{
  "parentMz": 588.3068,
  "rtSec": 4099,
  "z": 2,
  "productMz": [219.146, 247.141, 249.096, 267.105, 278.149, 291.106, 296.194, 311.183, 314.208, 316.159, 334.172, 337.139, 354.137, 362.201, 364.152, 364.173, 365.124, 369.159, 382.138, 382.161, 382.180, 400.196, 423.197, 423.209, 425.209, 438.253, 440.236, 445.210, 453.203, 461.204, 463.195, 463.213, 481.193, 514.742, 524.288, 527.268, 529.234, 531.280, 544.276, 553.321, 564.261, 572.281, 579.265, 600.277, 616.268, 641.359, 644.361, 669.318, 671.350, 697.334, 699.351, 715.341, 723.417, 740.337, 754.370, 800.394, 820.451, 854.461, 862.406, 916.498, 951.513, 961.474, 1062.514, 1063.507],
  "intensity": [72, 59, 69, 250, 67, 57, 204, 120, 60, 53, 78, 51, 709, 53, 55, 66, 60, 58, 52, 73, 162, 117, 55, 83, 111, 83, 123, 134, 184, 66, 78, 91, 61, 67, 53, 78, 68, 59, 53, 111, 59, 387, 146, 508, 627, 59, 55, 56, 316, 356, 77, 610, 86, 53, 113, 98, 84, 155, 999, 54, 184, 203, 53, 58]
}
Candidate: LTVFVSEHPF (confidence 99%)
Matched intensity: 43%; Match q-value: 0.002; Precursor neutral mass: 1174.599 Da; Order taken from the database: H8-F10
Identified fragments: {"296.194": "b_3-H2O", "314.208": "b_3", "334.172": "int. FVS", "354.137": "int. SEH", "400.196": "y_3", "529.234": "y_4", "616.268": "y_5", "697.334": "y_6-H2O", "715.341": "y_6", "862.406": "y_7", "961.474": "y_8", "1062.514": "y_9"}

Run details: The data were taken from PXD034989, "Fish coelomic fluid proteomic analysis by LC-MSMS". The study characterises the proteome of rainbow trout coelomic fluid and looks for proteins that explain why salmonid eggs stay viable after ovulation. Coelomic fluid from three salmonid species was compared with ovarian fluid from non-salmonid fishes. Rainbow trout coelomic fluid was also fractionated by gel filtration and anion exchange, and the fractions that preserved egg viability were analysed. Cleavage enzyme: trypsin. Spectrometer: timsTOF Pro.